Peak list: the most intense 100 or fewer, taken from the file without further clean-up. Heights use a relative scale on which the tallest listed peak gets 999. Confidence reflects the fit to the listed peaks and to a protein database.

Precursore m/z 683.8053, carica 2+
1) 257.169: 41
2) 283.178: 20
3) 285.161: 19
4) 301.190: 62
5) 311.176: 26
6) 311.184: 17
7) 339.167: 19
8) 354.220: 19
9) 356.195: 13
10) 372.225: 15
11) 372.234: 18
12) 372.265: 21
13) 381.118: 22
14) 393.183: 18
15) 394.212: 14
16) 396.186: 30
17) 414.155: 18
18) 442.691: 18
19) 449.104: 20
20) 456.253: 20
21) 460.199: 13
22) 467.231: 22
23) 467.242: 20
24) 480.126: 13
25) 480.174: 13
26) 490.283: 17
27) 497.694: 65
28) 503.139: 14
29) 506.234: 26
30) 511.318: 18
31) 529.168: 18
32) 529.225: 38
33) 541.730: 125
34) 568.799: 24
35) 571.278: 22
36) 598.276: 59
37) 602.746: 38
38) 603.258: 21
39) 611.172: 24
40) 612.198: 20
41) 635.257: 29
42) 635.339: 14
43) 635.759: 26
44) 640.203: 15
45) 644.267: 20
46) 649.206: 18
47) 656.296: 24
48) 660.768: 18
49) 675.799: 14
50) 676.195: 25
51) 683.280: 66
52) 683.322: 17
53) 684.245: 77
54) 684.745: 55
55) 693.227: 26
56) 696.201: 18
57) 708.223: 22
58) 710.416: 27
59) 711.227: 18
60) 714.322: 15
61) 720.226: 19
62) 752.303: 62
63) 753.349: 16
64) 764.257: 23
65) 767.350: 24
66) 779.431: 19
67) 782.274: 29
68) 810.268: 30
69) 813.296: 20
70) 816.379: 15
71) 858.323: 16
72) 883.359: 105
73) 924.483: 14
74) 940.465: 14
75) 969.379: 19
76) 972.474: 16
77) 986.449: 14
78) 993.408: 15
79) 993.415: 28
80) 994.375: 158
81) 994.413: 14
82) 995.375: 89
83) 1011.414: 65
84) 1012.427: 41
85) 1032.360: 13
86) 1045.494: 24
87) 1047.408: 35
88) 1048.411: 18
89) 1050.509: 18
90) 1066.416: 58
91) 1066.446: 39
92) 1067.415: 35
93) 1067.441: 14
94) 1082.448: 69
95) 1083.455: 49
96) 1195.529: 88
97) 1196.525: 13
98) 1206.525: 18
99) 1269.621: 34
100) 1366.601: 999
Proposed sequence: GNIAQMY[Phospho]HAPGK (99%)
PTMs: phosphorylation on Y7; Chemical formula: C56H88N17O19PS; Calculated monoisotopic mass: 1365.5901 Da; Precursor mass error: +4.4 ppm; Explained intensity: 57%; Backbone bonds with an ion: 8 of 11; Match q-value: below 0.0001; Protein match: Periodic tryptophan protein 2 homolog (PWP2, Q15269); Order taken from the database: G1-N2, P10-K12
Labelled peaks: 301.19 y_3, 372.23 y_4, 752.30 y_6, 883.36 y_7, 1011.41 y_8, 1082.45 y_9, 541.73 y_9++, 1195.53 y_10, 598.28 y_10++, 285.16 b_3, 356.20 b_4, 858.32 b_7, 1066.42 b_9, 283.18 y_3-H2O, 994.38 y_8-NH3, 497.69 y_8-NH3++, 339.17 b_4-NH3, 467.23 b_5-NH3, 1366.60 precursor, 503.14 QMY[Phospho] internal, 995.38 y_8-NH3 M+1, 1012.43 y_8 M+1, 1067.42 b_9 M+1, 1083.46 y_9 M+1, 1196.53 y_10 M+1

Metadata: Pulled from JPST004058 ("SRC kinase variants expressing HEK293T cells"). The sample was prepared from Homo sapiens. Proteins were proteolysed with trypsin.